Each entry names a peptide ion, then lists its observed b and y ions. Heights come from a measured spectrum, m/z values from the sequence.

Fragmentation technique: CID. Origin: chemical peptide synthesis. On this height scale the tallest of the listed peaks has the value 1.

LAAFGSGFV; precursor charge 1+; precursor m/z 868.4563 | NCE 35
BEGIN PEAKS
403.234 <0.027> [b4]
460.255 <0.055> [b5]
466.230 <0.110> [y5]
547.287 <0.068> [b6]
604.309 <0.164> [b7]
613.298 <0.479> [y6]
684.335 <0.370> [y7]
751.377 <1.000> [b8]
755.372 <0.027> [y8]
END PEAKS

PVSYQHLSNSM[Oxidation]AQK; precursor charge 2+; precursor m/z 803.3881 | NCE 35
BEGIN PEAKS
284.160 <0.087> [b3]
346.208 <0.087> [y3]
447.224 <0.043> [b4]
493.244 <0.087> [y4]
516.251 <0.130> [y9++]
557.270 <0.087> [b10++]
575.282 <0.217> [b5]
580.276 <0.130> [y5]
630.788 <0.217> [b11++]
661.812 <0.130> [y11++]
666.306 <0.174> [b12++]
694.319 <0.217> [y6]
705.328 <0.913> [y12++]
712.341 <0.391> [b6]
730.335 <0.217> [b13++]
754.862 <0.217> [y13++]
781.351 <1.000> [y7]
825.425 <0.652> [b7]
894.435 <0.522> [y8]
912.457 <0.087> [b8]
1026.500 <0.174> [b9]
1031.494 <0.826> [y9]
1159.552 <0.174> [y10]
1260.568 <0.130> [b11]
1322.616 <0.087> [y11]
1331.605 <0.130> [b12]
1409.648 <0.087> [y12]
END PEAKS

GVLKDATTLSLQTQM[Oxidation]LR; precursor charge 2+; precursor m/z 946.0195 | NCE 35
BEGIN PEAKS
288.203 <0.010> [y2]
398.276 <0.040> [b4]
435.238 <0.040> [y3]
496.763 <0.020> [y8++]
513.303 <0.120> [b5]
553.305 <0.010> [y9++]
563.297 <0.080> [y4]
584.340 <0.120> [b6]
603.829 <0.020> [y10++]
614.351 <0.020> [b12++]
654.353 <0.010> [y11++]
664.345 <0.260> [y5]
664.875 <0.040> [b13++]
685.388 <0.140> [b7]
689.872 <0.010> [y12++]
728.904 <0.110> [b14++]
747.385 <0.010> [y13++]
786.436 <0.120> [b8]
792.403 <0.390> [y6]
802.422 <0.040> [b15++]
811.433 <0.220> [y14++]
858.964 <0.090> [b16++]
867.975 <0.210> [y15++]
899.520 <0.420> [b9]
905.487 <0.610> [y7]
917.509 <0.090> [y16++]
986.552 <0.150> [b10]
992.519 <1.000> [y8]
1099.636 <0.190> [b11]
1105.603 <0.430> [y9]
1206.651 <0.470> [y10]
1227.694 <0.190> [b12]
1307.699 <0.380> [y11]
1328.742 <0.100> [b13]
1378.736 <0.310> [y12]
1456.801 <0.080> [b14]
1493.763 <0.440> [y13]
1603.836 <0.040> [b15]
1621.858 <0.040> [y14]
1716.920 <0.090> [b16]
END PEAKS

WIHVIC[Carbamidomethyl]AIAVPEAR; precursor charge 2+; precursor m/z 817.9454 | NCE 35
BEGIN PEAKS
246.156 <0.070> [y2]
300.171 <0.040> [b2]
378.224 <0.070> [y7++]
413.743 <0.010> [y8++]
437.230 <0.230> [b3]
440.729 <0.020> [b7++]
472.251 <0.770> [y4]
497.271 <0.010> [b8++]
532.789 <0.050> [b9++]
536.298 <0.250> [b4]
550.300 <0.020> [y10++]
571.320 <0.320> [y5]
582.323 <0.010> [b10++]
599.834 <0.030> [y11++]
630.850 <0.030> [b11++]
642.357 <0.350> [y6]
649.382 <0.240> [b5]
668.364 <1.000> [y12++]
695.371 <0.050> [b12++]
724.906 <0.040> [y13++]
730.890 <0.020> [b13++]
755.441 <0.170> [y7]
809.413 <0.410> [b6]
826.478 <0.140> [y8]
880.450 <0.140> [b7]
986.509 <0.520> [y9]
993.534 <0.310> [b8]
1064.571 <0.320> [b9]
1099.593 <0.670> [y10]
1163.639 <0.920> [b10]
1198.661 <0.240> [y11]
1260.692 <0.060> [b11]
1335.720 <0.140> [y12]
1389.735 <0.030> [b12]
1460.772 <0.050> [b13]
END PEAKS

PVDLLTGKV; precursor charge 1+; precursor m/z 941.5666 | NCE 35
BEGIN PEAKS
303.203 <0.020> [y3]
312.155 <0.410> [b3]
404.250 <0.170> [y4]
425.239 <0.450> [b4]
517.334 <0.140> [y5]
538.324 <0.460> [b5]
630.419 <0.360> [y6]
639.371 <0.420> [b6]
696.393 <0.300> [b7]
745.445 <0.170> [y7]
824.488 <1.000> [b8]
844.514 <0.020> [y8]
END PEAKS

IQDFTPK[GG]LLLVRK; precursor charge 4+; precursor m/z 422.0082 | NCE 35
BEGIN PEAKS
242.150 <0.090> [b2]
258.187 <0.030> [y4++]
303.214 <0.090> [y2]
314.729 <0.020> [y5++]
328.562 <0.030> [y7+++]
357.177 <0.150> [b3]
360.913 <0.750> [y8+++]
371.271 <0.050> [y6++]
394.596 <0.080> [y9+++]
402.282 <0.090> [y3]
443.619 <0.400> [y10+++]
481.961 <0.190> [y11+++]
492.340 <0.060> [y7++]
504.245 <0.190> [b4]
513.640 <0.590> [b12+++]
515.366 <0.070> [y4]
524.647 <0.170> [y12+++]
540.866 <1.000> [y8++]
591.390 <0.090> [y9++]
605.293 <0.040> [b5]
628.450 <0.010> [y5]
664.924 <0.020> [y10++]
END PEAKS